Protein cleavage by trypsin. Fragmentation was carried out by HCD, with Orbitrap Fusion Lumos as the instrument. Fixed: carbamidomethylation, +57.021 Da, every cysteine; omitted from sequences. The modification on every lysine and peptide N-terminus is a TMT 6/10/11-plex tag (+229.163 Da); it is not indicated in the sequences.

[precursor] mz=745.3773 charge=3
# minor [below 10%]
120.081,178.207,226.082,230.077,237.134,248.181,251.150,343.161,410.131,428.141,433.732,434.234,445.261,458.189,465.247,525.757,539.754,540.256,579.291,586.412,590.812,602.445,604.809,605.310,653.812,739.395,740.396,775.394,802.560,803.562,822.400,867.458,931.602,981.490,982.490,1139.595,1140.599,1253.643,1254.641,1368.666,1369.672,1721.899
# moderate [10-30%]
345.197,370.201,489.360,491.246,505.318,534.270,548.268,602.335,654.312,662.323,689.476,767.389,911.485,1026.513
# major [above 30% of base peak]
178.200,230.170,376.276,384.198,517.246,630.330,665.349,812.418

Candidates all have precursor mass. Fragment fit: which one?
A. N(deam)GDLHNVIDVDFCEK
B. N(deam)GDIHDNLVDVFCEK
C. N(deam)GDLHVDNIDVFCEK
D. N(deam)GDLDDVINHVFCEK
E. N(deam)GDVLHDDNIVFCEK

C, that is, N(deam)GDLHVDNIDVFCEK. For the b and y ions, the match counts are 12 for A, 13 for B, 20 for C, 9 for D and 13 for E.

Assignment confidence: firm, 99%
Peak annotations:
| m/z | ion |
|---|---|
| 120.081 | immonium F |
| 230.077 | internal DN |
| 230.170 | whole tag |
| 237.134 | internal HV |
| 251.150 | internal LH |
| 343.161 | internal DNI |
| 345.197 | b1 |
| 376.276 | y1 |
| 384.198 | b5++ |
| 433.732 | b6++ |
| 458.189 | internal DNID |
| 465.247 | internal DLHV |
| 491.246 | b7++ |
| 505.318 | y2 |
| 517.246 | b3 |
| 539.754 | b8-NH3++ |
| 548.268 | b8++ |
| 602.335 | a4 |
| 604.809 | b9++ |
| 630.330 | b4 |
| 653.812 | b10-NH3++ |
| 662.323 | b10++ |
| 665.349 | y3 |
| 739.395 | a5 |
| 767.389 | b5 |
| 812.418 | y4 |
| 911.485 | y5 |
| 981.490 | b7 |
| 982.490 | b7 isotope |
| 1026.513 | y6 |
| 1139.595 | y7 |
| 1140.599 | y7 isotope |
| 1253.643 | y8 |
| 1254.641 | y8 isotope |
| 1368.666 | y9 |
| 1369.672 | y9 isotope |